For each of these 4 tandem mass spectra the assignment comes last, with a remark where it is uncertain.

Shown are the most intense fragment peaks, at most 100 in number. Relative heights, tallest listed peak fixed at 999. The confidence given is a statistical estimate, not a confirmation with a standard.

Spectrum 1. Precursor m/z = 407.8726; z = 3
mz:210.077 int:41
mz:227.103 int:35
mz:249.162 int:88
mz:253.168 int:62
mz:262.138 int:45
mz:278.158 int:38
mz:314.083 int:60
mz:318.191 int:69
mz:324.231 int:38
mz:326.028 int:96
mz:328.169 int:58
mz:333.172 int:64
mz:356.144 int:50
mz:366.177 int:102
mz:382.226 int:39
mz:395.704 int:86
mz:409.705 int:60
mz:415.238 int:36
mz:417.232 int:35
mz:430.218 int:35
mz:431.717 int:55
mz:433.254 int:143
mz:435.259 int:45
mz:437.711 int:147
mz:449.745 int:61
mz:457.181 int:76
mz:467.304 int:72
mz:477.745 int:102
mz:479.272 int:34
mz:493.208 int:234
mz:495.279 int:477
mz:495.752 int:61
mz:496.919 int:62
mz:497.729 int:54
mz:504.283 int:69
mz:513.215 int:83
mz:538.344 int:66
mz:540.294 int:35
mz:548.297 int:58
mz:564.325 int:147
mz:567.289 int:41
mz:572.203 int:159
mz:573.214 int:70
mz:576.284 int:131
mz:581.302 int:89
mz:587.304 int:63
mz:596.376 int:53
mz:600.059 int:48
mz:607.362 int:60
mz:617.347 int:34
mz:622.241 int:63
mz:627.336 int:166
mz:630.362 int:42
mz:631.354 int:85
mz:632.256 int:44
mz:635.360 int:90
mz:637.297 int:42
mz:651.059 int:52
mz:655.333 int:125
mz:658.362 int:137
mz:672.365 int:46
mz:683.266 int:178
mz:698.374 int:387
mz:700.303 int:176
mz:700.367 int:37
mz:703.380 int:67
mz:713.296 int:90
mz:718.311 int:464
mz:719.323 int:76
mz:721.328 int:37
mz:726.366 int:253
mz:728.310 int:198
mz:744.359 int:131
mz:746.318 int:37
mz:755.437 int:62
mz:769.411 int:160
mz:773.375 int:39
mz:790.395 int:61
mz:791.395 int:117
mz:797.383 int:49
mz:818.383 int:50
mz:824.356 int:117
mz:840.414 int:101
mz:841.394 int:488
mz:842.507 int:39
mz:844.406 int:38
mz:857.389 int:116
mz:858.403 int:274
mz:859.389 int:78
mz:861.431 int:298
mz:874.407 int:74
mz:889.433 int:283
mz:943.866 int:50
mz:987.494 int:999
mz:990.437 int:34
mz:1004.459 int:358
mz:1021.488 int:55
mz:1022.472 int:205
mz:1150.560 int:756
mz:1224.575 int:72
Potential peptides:
  AYLRPQC[Carbamidomethyl]ADK | 0.99
Error: -1.0 ppm | Explained intensity: 33% | Cleavages seen: 7 of 9 | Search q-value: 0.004 | Peptide ends: one end was not made by the enzyme | Stretches of unproven order: P5-Q6, D9-K10
Fragment assignments:
262.138 → y2
333.172 → y3
433.254 → internal-YLR
437.711 → y7(2+)
457.181 → internal-PQC[Carbamidomethyl]A
493.208 → y4
504.283 → b4
700.303 → y6-H2O
718.311 → y6
857.389 → y7-NH3
861.431 → a7
874.407 → y7
889.433 → b7
987.494 → y8
1150.560 → y9

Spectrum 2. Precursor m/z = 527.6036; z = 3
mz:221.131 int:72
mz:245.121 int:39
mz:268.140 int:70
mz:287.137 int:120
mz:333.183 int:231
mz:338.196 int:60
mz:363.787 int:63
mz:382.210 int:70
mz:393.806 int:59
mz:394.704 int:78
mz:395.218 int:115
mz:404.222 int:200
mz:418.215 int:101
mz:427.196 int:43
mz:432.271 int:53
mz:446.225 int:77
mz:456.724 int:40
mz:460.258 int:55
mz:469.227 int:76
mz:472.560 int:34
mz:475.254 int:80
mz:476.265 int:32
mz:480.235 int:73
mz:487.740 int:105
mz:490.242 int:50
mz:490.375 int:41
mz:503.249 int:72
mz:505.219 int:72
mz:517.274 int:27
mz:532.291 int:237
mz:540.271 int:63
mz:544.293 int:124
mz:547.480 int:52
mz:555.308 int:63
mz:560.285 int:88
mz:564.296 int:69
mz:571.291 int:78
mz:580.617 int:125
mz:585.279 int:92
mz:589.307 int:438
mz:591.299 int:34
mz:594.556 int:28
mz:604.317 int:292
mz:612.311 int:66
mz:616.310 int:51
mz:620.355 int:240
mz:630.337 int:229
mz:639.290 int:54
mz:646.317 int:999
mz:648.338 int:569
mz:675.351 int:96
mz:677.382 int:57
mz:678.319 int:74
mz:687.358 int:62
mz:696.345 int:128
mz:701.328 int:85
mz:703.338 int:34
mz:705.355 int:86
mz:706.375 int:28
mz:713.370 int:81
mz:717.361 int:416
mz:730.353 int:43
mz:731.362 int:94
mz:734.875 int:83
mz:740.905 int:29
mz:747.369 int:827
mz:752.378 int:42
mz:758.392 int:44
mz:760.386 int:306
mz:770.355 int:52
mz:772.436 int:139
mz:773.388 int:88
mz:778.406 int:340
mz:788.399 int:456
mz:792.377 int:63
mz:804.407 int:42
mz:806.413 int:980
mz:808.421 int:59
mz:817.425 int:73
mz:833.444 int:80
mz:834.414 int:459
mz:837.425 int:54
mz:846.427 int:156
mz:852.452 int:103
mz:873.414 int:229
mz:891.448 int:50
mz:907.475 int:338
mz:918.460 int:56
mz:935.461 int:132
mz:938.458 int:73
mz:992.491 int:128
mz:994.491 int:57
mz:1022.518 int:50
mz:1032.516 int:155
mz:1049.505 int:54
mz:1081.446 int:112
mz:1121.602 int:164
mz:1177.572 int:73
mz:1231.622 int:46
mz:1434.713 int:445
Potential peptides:
  GRVFTSWTGGGAAASR | 0.99
Error: +2.2 ppm | Explained intensity: 37% | Cleavages seen: 9 of 15 | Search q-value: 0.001 | Peptide ends: one end was not made by the enzyme | Stretches of unproven order: G1-F4, T5-S6, A14-R16
Fragment assignments:
245.121 → y2-NH3
333.183 → y3
404.222 → y4
460.258 → b4
475.254 → y5
487.740 → b9-H2O(2+)
532.291 → y6
544.293 → b5-NH3
571.291 → y7-H2O
589.307 → y7
630.337 → b6-H2O
646.317 → y8
648.338 → b6
730.353 → y9-NH3
747.369 → y9
834.414 → b7
918.460 → b8-NH3
935.461 → b8
992.491 → b9
1049.505 → b10
1177.572 → b12

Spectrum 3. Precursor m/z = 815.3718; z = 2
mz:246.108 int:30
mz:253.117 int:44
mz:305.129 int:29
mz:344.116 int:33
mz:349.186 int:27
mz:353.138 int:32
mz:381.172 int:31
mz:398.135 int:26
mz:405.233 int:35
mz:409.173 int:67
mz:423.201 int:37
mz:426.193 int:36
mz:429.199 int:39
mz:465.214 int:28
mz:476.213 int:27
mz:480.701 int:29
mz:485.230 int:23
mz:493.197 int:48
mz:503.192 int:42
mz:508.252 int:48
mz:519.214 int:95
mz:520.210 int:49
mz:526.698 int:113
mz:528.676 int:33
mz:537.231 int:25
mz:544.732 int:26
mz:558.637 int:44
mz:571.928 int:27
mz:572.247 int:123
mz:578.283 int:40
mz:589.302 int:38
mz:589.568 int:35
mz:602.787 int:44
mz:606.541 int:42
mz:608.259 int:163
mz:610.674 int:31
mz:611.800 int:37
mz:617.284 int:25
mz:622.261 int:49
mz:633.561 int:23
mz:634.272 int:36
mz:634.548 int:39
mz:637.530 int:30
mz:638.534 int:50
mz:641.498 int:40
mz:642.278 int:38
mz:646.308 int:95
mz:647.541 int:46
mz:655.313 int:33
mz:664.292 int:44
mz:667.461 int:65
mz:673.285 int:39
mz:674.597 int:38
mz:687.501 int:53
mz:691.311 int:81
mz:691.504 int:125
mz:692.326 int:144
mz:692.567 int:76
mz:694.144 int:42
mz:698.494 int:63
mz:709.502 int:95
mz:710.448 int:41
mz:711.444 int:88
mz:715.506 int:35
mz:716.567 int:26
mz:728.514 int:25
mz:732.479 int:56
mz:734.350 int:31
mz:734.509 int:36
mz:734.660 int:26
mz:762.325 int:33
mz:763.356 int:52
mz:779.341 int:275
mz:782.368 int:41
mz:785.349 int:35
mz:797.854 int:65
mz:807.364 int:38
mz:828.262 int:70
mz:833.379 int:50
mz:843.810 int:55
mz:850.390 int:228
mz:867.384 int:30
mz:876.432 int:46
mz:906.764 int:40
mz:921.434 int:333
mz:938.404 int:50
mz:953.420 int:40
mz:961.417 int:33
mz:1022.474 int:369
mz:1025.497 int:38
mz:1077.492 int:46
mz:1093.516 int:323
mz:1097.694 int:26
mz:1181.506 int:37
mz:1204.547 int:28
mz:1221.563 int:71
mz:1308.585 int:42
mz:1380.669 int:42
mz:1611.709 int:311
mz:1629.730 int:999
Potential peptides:
  YSASQATAASNAASSSR | 0.98
Error: -6.1 ppm | Explained intensity: 51% | Cleavages seen: 10 of 16 | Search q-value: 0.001 | Peptide ends: one end was not made by the enzyme | Stretches of unproven order: Y1-A3, A12-S14, S15-R17
Fragment assignments:
246.108 → internal-SAS
349.186 → y3
381.172 → y8-H2O(2+)
409.173 → b4
519.214 → b5-H2O
520.210 → b5-NH3
537.231 → b5
578.283 → y6
602.787 → y13-NH3(2+)
608.259 → b6
646.308 → y14-NH3(2+)
691.311 → b7-H2O
692.326 → y7
762.325 → y8-NH3
779.341 → y8
833.379 → b9-H2O
850.390 → y9
921.434 → y10
938.404 → b10
1022.474 → y11
1093.516 → y12
1204.547 → y13-NH3
1221.563 → y13
1308.585 → y14
1629.730 → prec

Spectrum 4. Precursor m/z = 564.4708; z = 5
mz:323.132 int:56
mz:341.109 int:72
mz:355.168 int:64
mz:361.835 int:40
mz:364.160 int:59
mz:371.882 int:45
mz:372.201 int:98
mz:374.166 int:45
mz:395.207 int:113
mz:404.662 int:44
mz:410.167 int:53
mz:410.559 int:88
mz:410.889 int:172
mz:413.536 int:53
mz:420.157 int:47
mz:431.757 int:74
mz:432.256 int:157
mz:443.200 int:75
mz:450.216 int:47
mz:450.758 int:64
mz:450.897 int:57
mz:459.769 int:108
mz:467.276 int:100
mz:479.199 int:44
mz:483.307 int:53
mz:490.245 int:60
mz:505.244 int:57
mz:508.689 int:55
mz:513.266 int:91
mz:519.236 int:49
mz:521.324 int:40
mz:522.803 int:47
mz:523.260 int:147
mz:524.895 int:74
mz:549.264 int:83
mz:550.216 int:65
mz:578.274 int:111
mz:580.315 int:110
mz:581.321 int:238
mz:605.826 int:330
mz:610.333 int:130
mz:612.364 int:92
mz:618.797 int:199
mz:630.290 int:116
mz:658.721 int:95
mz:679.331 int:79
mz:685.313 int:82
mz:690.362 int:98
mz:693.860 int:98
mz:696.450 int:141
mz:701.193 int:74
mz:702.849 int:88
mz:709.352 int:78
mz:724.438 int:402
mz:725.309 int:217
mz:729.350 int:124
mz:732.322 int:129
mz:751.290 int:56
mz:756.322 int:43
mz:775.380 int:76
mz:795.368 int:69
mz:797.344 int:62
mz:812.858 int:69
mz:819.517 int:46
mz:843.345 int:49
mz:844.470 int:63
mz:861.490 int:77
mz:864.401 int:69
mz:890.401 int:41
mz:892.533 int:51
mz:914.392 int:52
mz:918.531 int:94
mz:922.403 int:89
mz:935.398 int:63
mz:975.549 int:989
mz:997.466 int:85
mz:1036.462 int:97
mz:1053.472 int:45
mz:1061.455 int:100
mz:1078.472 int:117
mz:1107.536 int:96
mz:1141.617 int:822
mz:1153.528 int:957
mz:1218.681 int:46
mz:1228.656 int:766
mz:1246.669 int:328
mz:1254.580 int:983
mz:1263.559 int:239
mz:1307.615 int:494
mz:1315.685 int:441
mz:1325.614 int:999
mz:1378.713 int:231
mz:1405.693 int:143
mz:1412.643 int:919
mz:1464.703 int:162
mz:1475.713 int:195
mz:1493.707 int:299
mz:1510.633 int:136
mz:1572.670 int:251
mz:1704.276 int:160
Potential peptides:
  [Carbamidomethyl]-RVLGQLHGGPSSC[Carbamidomethyl]SATGTNRSDQYGR | 0.65
  other | 0.35
Fragment assignments:
374.166 → internal-TGTN
395.207 → y3
450.758 → b8-H2O(2+)
459.769 → b8(2+)
483.307 → b4
523.260 → y4
524.895 → y14(3+)
580.315 → b11(2+)
618.797 → y11-H2O(2+)
696.450 → a6
724.438 → b6
725.309 → y6
844.470 → b7-NH3
861.490 → b7
864.401 → y7-NH3
918.531 → b8
922.403 → y17(2+)
975.549 → b9
1141.617 → b11-H2O
1153.528 → y10
1228.656 → b12-H2O
1246.669 → b12
1254.580 → y11
1307.615 → y12-H2O
1325.614 → y12
1412.643 → y13
1475.713 → b14-H2O
1493.707 → b14
1572.670 → y14

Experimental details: Sample: Zeuxo ezoensis. The protease here was trypsin. The instrument used was timsTOF Pro.